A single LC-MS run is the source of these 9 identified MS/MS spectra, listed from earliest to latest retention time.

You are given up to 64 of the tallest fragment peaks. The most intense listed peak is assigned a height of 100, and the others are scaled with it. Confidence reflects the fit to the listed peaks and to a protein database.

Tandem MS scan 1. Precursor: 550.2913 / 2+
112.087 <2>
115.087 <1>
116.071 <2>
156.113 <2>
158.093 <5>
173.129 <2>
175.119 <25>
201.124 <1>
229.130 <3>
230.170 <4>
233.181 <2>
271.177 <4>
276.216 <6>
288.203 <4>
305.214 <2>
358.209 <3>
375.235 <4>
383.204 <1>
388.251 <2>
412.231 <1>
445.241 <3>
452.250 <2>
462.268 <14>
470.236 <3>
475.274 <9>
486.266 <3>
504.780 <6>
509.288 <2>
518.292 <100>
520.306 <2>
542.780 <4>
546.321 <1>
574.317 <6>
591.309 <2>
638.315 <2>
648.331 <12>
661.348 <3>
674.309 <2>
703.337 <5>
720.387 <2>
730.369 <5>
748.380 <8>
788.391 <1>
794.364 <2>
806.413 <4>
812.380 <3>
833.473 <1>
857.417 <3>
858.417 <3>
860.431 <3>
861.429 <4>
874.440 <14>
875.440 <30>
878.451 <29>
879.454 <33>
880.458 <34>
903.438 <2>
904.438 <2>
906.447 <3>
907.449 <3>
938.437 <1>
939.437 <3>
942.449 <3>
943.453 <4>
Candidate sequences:
  [TMTpro]-M[Oxidation]GESSLR, 0.99
Precursor error: +1.5 ppm
Share of listed intensity explained: 45%
Backbone bonds with an ion: 6 of 6
Observed mass: 1098.568 Da
Labelled peaks: 518.292: prec-64^2+, 175.119: y1, 462.268: y4, 648.331: y6, 748.380: b5-64, 574.317: b3-64, 158.093: y1-17, 375.235: y3, 288.203: y2, 271.177: y2-17, 661.348: b4-64, 358.209: y3-17, 812.380: b5, 445.241: y4-17, 907.449: b6-18, 112.087: imm(R-17), 305.214: whole tag, 638.315: b3, 452.250: b1, 591.309: y5, 794.364: b5-18

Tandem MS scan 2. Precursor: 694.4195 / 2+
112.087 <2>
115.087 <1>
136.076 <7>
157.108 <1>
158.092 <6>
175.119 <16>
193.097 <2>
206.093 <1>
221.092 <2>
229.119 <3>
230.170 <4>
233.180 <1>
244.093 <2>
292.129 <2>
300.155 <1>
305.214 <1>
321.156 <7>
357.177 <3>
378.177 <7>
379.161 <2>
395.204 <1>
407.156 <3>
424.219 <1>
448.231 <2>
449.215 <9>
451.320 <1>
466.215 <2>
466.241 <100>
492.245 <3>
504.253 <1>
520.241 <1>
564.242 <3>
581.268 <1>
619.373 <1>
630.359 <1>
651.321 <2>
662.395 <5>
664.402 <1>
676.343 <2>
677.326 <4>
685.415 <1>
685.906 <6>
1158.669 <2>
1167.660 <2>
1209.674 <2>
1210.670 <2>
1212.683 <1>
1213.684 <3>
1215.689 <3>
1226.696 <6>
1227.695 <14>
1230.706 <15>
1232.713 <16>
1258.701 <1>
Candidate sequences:
  [TMTpro]-K[TMTpro]FGQGSR, 0.90
Precursor error: +1.1 ppm
Share of listed intensity explained: 13%
Backbone bonds with an ion: 3 of 6
Protein: Small ribosomal subunit protein uS14 (RPS29, P62273)
Location: 13-19
Observed mass: 1386.824 Da
Labelled peaks: 175.119: y1, 685.906: prec-17^2+, 158.092: y1-17, 112.087: imm(R-17), 651.321: y6, 685.415: prec-18^2+, 504.253: y5, 305.214: whole tag, 157.108: y1-18

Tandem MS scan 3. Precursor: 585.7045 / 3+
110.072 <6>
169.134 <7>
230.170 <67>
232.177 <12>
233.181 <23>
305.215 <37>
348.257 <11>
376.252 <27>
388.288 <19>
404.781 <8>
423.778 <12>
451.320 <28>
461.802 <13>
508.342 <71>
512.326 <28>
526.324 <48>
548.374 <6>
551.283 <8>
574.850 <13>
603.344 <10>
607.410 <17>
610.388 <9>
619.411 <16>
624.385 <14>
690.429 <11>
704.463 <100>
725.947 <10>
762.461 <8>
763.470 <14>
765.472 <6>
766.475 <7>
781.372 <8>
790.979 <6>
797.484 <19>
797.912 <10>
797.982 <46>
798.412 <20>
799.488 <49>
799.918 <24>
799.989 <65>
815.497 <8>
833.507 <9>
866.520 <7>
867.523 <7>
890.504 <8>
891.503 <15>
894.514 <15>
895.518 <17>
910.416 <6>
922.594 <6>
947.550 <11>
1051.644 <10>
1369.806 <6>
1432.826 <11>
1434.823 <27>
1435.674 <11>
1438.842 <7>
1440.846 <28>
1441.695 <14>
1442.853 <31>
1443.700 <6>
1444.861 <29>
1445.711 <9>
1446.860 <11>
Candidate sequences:
  [TMTpro]-AK[TMTpro]NEPVGK[TMTpro], 0.99
Precursor error: +2.5 ppm
Share of listed intensity explained: 36%
Backbone bonds with an ion: 7 of 7
Protein: Scaffold attachment factor B1 (SAFB, Q15424)
Location: 482-489
Observed mass: 1754.092 Da
Labelled peaks: 704.463: y4, 508.342: y2, 526.324: b4^2+, 305.215: whole tag, 451.320: y1, 376.252: b1, 607.410: y3, 624.385: b6^2+, 574.850: b5^2+, 461.802: b3^2+, 690.429: y7^2+, 947.550: y6, 348.257: a1, 1051.644: b4, 833.507: y5, 815.497: y5-18, 404.781: b2^2+, 922.594: b3

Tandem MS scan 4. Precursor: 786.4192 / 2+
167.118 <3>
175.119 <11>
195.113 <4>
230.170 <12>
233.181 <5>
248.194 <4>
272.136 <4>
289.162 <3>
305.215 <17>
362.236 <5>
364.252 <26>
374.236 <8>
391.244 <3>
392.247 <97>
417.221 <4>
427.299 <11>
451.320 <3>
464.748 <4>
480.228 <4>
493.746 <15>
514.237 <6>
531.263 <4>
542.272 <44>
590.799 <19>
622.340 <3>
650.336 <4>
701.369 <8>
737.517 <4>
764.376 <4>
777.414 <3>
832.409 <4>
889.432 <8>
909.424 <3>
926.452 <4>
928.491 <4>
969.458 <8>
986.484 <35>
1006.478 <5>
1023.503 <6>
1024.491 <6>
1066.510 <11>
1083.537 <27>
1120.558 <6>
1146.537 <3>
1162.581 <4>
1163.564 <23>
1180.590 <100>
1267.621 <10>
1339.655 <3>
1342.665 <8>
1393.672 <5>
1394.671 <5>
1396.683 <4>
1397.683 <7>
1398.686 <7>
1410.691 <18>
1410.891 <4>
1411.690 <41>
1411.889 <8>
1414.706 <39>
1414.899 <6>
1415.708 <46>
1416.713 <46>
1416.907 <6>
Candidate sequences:
  [TMTpro]-SPPPGMGLNQNR, 0.99
Precursor error: +1.8 ppm
Share of listed intensity explained: 57%
Backbone bonds with an ion: 11 of 11
Protein: Splicing factor, proline- and glutamine-rich (SFPQ, P23246)
Location: 33-44
Observed mass: 1570.824 Da
Labelled peaks: 1180.590: y11, 392.247: b1, 542.272: y10^2+, 986.484: y9, 1083.537: y10, 364.252: a1, 1163.564: y11-17, 590.799: y11^2+, 305.215: whole tag, 493.746: y9^2+, 1066.510: y10-17, 175.119: y1, 701.369: y6, 889.432: y8, 969.458: y9-17, 514.237: y4-17, 195.113: PP internal, 531.263: y4, 272.136: y2-17, 480.228: PPPGM internal, 832.409: y7, 928.491: b7, 417.221: y3, 777.414: prec-18^2+, 167.118: PP-28 internal, 289.162: y2

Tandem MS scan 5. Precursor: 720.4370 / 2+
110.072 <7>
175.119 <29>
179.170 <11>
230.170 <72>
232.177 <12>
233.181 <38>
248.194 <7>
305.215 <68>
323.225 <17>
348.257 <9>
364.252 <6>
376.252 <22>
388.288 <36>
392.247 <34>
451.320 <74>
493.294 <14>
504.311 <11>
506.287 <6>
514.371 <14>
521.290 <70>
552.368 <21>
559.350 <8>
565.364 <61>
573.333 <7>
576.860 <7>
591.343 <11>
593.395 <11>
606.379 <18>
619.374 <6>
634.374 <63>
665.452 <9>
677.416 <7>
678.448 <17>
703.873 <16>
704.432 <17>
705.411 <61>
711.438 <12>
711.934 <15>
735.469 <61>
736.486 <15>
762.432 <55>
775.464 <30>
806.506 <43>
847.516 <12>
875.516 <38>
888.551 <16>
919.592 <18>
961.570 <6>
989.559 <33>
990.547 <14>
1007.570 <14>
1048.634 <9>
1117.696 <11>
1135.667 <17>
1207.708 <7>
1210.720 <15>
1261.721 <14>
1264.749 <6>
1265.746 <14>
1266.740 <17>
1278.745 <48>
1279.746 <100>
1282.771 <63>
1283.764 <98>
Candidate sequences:
  [TMTpro]-SELAGLNK[TMTpro], 0.90
Precursor error: -3.2 ppm
Share of listed intensity explained: 47%
Backbone bonds with an ion: 7 of 7
Protein: GRIP and coiled-coil domain-containing protein 2 (GCC2, Q8IWJ2)
Location: 406-413
Observed mass: 1438.859 Da
Labelled peaks: 451.320: y1, 521.290: b2, 305.215: whole tag, 634.374: b3, 705.411: b4, 565.364: y2, 735.469: y4, 762.432: b5, 806.506: y5, 875.516: b6, 392.247: b1, 989.559: b7, 919.592: y6, 606.379: a3, 678.448: y3, 711.934: prec-18^2+ isotope, 493.294: a2, 847.516: a6, 711.438: prec-18^2+, 1048.634: y7, 677.416: a4, 961.570: a7, 364.252: a1
Another precursor seems to contribute: [TMTpro]-AQSLAITK[TMTpro] [z=2] - 504.311: b2, 552.368: y2, 591.343: b3, 665.452: y3, 704.432: b4, 736.486: y4, 775.464: b5, 888.551: b6

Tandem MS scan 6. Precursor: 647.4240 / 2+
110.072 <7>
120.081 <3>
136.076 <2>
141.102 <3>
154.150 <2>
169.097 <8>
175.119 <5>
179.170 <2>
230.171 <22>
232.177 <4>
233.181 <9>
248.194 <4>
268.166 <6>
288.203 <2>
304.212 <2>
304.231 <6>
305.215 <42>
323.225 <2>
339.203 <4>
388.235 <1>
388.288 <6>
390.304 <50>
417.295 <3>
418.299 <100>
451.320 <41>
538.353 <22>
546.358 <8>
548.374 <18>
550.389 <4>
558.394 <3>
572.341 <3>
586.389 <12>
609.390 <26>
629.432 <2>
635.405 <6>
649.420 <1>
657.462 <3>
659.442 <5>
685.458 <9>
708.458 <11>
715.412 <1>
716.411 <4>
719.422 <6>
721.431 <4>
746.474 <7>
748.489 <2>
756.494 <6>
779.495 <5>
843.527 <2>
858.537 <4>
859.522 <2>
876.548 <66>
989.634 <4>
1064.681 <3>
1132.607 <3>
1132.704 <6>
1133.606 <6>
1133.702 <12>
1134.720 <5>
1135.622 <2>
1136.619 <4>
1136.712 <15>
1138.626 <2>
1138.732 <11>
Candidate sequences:
  [TMTpro]-LPAVASK[TMTpro], 0.99
Precursor error: +1.6 ppm
Share of listed intensity explained: 65%
Backbone bonds with an ion: 6 of 6
Protein: Phosphoribosylformylglycinamidine synthase (PFAS, O15067)
Location: 671-677
Observed mass: 1292.833 Da
Labelled peaks: 418.299: b1, 876.548: y6, 390.304: a1, 305.215: whole tag, 451.320: y1, 609.390: y3, 538.353: y2, 586.389: b3, 708.458: y4, 685.458: b4, 169.097: PA internal, 756.494: b5, 268.166: PAV internal, 779.495: y5, 339.203: PAVA internal, 858.537: y6-18, 657.462: a4, 141.102: PA-28 internal, 558.394: a3, 859.522: y6-17, 843.527: b6

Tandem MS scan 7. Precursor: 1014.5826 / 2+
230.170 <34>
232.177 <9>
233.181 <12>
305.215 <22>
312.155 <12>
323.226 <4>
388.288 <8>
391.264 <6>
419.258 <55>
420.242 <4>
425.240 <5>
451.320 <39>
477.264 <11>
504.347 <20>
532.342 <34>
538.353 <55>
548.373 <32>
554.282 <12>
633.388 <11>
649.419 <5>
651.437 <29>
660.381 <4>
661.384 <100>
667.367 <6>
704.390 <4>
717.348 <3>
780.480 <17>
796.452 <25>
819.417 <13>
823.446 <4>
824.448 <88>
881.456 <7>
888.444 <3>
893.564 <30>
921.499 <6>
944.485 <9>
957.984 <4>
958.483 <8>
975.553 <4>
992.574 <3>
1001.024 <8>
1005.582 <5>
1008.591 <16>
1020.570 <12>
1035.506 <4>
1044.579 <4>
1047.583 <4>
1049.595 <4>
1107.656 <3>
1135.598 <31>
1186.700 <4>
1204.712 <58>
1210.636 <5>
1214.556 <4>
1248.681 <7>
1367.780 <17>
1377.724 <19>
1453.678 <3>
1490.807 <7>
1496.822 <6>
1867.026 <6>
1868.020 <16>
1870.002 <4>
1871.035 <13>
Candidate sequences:
  [TMTpro]-NIEYPVDLEISK[TMTpro], 0.99
Precursor error: +3.5 ppm
Share of listed intensity explained: 75%
Backbone bonds with an ion: 11 of 11
Protein: Ubiquitin carboxyl-terminal hydrolase 10 (USP10, Q14694)
Location: 703-714
Observed mass: 2027.151 Da
Labelled peaks: 661.384: b3, 824.448: b4, 1204.712: y8, 538.353: y2, 419.258: b1, 451.320: y1, 532.342: b2, 1135.598: b7, 893.564: y5, 651.437: y3, 796.452: y11-18^2+, 305.215: whole tag, 504.347: a2, 1377.724: b9, 780.480: y4, 1367.780: y9, 1008.591: y6, 1020.570: b6, 554.282: PVDLE internal, 312.155: PVD internal, 633.388: a3, 1490.807: b10, 1248.681: b8, 391.264: a1, 921.499: b5, 1496.822: y10, 667.367: PVDLEI internal, 425.240: PVDL internal, 1005.582: prec-18^2+, 1186.700: y8-18, 992.574: a6, 1107.656: y7

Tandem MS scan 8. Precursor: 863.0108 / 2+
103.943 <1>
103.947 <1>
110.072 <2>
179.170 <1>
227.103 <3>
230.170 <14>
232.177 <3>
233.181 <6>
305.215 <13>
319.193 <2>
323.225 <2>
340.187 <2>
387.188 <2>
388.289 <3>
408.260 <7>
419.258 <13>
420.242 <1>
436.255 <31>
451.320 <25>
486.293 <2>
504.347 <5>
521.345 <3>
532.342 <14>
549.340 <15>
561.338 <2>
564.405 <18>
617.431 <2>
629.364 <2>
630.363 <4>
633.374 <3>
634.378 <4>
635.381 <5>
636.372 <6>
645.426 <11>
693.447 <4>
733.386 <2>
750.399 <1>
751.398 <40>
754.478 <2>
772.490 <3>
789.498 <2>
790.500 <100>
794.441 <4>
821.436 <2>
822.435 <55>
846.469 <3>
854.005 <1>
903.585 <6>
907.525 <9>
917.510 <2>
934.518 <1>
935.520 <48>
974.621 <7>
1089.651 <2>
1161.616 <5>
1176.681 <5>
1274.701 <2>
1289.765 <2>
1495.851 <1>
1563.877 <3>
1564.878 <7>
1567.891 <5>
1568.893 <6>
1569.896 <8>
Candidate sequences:
  [TMTpro]-MISDAIPELK[TMTpro], 0.99
Precursor error: +1.8 ppm
Share of listed intensity explained: 74%
Backbone bonds with an ion: 9 of 9
Protein: Malate dehydrogenase, mitochondrial (MDH2, P40926)
Location: 315-324
Observed mass: 1724.007 Da
Labelled peaks: 790.500: y4, 822.435: b5, 935.520: b6, 751.398: b4, 436.255: b1, 451.320: y1, 564.405: y2, 549.340: b2, 305.215: whole tag, 907.525: a6, 408.260: a1, 974.621: y6, 903.585: y5, 636.372: b3, 1176.681: y8, 1161.616: b8, 794.441: a5, 693.447: y3, 227.103: PE internal, 521.345: a2, 772.490: y4-18, 387.188: ISDA internal, 1089.651: y7, 1274.701: b9, 733.386: b4-18, 340.187: IPE internal, 1289.765: y9, 917.510: b6-18, 854.005: prec-18^2+

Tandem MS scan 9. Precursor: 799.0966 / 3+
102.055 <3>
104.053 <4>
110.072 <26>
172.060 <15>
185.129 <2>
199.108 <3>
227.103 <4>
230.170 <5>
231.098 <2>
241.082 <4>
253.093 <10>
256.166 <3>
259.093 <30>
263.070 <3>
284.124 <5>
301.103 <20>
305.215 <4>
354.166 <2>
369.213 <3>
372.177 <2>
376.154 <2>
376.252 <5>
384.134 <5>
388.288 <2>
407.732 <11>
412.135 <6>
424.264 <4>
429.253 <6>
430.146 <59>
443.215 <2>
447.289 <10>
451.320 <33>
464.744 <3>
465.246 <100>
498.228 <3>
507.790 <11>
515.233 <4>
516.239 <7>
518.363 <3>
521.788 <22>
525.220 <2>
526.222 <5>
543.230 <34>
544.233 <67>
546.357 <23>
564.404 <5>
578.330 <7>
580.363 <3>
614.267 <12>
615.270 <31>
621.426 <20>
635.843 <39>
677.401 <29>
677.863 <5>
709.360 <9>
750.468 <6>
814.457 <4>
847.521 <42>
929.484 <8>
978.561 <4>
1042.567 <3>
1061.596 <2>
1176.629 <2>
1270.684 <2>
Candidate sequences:
  [TMTpro]-AAVMHDILDM[Oxidation]MPEGIK[TMTpro], 0.99
Precursor error: +3.1 ppm
Share of listed intensity explained: 57%
Backbone bonds with an ion: 15 of 15
Protein: Pre-mRNA-processing-splicing factor 8 (PRPF8, Q6P2Q9)
Location: 687-702
Observed mass: 2394.268 Da
Labelled peaks: 465.246: b6^2+, 847.521: y5, 635.843: b9^2+, 451.320: y1, 677.401: b4, 110.072: imm(H), 546.357: b3, 521.788: b7^2+, 621.426: y3, 407.732: b5^2+, 447.289: b2, 253.093: HD internal, 709.360: b10^2+, 929.484: b6, 578.330: b8^2+, 750.468: y4, 376.252: b1, 384.134: MHD internal, 284.124: PEG internal, 564.404: y2, 305.215: whole tag, 424.264: y5^2+, 814.457: b5, 978.561: y6, 104.053: imm(M), 227.103: PE internal, 199.108: PE-28 internal, 102.055: imm(E), 1042.567: b7, 263.070: DM[Oxidation] internal, 518.363: a3, 376.154: LDM[Oxidation] internal, 1061.596: y7-64, 1176.629: y8-64, 1270.684: b9

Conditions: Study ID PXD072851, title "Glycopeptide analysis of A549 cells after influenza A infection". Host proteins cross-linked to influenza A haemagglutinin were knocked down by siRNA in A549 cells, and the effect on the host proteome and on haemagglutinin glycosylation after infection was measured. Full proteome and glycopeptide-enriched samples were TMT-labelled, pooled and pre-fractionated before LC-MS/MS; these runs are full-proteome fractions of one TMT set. Cells lysed in strong lysis buffer, trypsin digestion, TMT labelling, glycopeptide enrichment with phenylboronic acid beads (glyco proteome), off-line pre-fractionation, nano-LC-MS/MS on Orbitrap (Q Exactive Plus / Exploris 480). Sample conditions: organism: Homo sapiens; influenza A virus; strain: A549; material: cells; fraction: F13. Digestion protease: trypsin. MS/MS fragmentation: HCD.